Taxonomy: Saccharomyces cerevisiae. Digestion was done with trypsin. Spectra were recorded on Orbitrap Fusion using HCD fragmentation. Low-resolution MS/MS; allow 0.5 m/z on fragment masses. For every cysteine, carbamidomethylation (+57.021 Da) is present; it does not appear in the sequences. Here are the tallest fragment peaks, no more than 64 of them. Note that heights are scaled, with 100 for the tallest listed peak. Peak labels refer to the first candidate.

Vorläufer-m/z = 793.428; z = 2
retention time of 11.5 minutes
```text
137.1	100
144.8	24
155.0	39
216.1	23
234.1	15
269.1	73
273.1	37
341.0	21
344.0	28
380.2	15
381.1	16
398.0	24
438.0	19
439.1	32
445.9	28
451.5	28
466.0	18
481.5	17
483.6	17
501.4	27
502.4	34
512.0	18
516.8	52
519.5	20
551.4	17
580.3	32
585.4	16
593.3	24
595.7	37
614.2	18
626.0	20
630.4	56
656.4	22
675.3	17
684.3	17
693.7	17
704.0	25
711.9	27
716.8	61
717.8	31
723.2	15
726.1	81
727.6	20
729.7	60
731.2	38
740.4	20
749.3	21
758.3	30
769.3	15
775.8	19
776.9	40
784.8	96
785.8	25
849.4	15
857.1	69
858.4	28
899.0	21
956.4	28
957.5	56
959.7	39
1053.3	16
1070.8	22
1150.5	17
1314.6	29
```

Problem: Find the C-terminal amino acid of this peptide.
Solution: Lysine, symbol K.

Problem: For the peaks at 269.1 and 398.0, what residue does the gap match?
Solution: A difference of 128.9 is observed; it matches glutamate (E), residue mass 129.0.

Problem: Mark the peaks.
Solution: 137.1: y1-H2O, 155.0: y1, 269.1: y2, 273.1: b2, 380.2: y3-H2O, 381.1: y3-NH3, 398.0: y3, 630.4: b5, 857.1: y7, 956.4: y8

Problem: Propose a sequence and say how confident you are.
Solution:
  K[Label:13C(6)15N(2)]K[Label:13C(6)15N(2)]EDLVTQTEENK[Label:13C(6)15N(2)], 0.99

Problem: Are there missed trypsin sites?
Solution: Missed cleavages: none.

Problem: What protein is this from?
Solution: Uncharacterized protein YGR130C (YGR130C, P53278), residues 592 to 604.

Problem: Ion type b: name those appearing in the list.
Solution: b2 and b5.

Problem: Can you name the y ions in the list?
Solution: y1, y2, y3, y7 and y8.